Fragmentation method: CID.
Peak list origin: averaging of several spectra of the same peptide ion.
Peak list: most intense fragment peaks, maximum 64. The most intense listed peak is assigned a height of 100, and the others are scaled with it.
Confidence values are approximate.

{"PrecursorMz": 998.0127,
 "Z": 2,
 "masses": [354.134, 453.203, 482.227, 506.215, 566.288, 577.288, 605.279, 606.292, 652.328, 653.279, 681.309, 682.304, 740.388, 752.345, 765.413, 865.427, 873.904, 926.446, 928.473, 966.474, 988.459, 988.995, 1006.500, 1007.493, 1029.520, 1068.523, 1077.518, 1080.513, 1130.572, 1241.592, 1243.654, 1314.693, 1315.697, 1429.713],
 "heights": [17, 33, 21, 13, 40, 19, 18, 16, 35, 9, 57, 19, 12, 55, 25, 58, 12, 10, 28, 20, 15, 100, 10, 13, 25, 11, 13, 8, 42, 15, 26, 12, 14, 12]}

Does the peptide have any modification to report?
No, none.

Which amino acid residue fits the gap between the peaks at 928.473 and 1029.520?
Taking the difference yields 101.047, in agreement with threonine (T), residue mass 101.048.

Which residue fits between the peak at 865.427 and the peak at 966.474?
Gap: 101.047 | Match: threonine (T) | Residue mass: 101.048

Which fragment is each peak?
- 482.227: y4
- 652.328: y6 +GI
- 765.413: y7 +L
- 928.473: y8 +Y
- 1029.520: y9 +T
- 1130.572: y10 +T
- 1243.654: y11 +I
- 1314.693: y12 +A
- 1429.713: y13 +D
- 354.134: b3 +HTD
- 453.203: b4 +V
- 566.288: b5 +L
- 681.309: b6 +D
- 752.345: b7 +A
- 865.427: b8 +I
- 966.474: b9 +T
- 988.995: parent-H2O++
- 682.304: b6 iso1
- 1315.697: y12 iso1

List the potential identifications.
HTDVLDAITTYLGIGSYR
Probability correct: 0.99
Not ruled out: nothing close

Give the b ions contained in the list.
b3, b4, b5, b6, b7, b8 and b9.

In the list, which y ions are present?
y4, y6, y7, y8, y9, y10, y11, y12 and y13.

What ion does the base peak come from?
The peak at m/z 988.995 is parent-H2O++: the whole peptide after loss of water.

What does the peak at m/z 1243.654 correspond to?
m/z 1243.654 is identified as y11, representing the last 11 residues (ITTYLGIGSYR), charge 1+.